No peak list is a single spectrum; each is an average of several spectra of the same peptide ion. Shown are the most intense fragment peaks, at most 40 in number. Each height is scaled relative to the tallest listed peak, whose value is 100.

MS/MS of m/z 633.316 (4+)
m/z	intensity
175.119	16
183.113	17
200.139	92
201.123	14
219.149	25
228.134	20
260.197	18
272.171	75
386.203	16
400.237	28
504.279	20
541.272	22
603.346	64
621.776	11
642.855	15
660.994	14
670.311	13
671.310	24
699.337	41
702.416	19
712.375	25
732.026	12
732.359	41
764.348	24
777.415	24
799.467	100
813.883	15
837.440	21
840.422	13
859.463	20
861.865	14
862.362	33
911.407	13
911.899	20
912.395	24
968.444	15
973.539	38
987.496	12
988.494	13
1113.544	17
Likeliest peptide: GKAEPGDKTMC[+114.0429]DVWVPVVESLR (confidence 90%)
Modified residues: a diglycine remnant of ubiquitin on C11
Formula: C109H176N30O35S2
Calculated mass: 2529.2356 Da
Explained intensity: 25%
Bonds covered: 6 of 21
Protein: PEP-dependent dihydroxyacetone kinase, ADP-binding subunit DhaL (dhaL, P76014)
Position in protein: 121-142
Protein's organism: Escherichia coli
Peak labels: 175.12 y1, 504.28 y4, 603.35 y5, 702.42 y6, 799.47 y7, 400.24 y7 2+, 386.20 b4

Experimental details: The material is from Escherichia coli. Precursor fragmentation: HCD.